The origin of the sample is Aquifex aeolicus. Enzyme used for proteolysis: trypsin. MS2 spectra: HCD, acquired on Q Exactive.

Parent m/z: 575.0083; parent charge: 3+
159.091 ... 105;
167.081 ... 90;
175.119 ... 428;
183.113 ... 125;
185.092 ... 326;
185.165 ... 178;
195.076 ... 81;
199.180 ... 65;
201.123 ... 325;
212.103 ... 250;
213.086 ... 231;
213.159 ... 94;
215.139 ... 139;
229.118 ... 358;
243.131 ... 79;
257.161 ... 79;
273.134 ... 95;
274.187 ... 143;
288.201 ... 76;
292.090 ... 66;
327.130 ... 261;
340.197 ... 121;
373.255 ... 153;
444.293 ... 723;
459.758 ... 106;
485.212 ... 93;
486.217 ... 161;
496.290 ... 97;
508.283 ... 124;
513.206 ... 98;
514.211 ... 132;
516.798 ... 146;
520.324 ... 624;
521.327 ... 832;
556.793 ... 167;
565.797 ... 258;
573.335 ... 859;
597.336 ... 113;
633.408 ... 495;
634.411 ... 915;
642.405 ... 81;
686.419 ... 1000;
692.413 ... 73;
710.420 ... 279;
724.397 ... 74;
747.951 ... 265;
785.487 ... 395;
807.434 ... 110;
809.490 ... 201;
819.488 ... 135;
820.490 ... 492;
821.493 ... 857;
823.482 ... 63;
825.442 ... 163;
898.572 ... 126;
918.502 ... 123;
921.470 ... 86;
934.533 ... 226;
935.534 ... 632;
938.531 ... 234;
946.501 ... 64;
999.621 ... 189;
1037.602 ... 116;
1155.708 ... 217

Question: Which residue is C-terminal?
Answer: Arginine, symbol R.

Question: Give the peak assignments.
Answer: 175.119 is y1, 288.201 is y2, 444.293 is y4, 573.335 is y5, 686.419 is y6, 785.487 is y7, 898.572 is y8, 999.621 is y9, 1155.708 is y11, 642.405 is y12 2+, 747.951 is y14 2+, 229.118 is b2, 724.397 is b7, 825.442 is b8, 938.531 is b9, 1037.602 is b10, 807.434 is b8-H2O, 201.123 is a2, 327.130 is internal-DPN, 340.197 is internal-PNK, 496.290 is internal-PNKGV, 597.336 is internal-PNKGVT

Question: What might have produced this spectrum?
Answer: IDPNKGVTLVIEGVLR (firm, 99%)

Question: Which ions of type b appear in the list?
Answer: b2, b7, b8, b9 and b10.

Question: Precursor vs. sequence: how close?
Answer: The calculated value is m/z 575.0086, and the resulting error is -0.5 ppm.

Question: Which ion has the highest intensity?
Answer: That's y6 at m/z 686.419, in other words the last 6 residues (IEGVLR), charge 1+.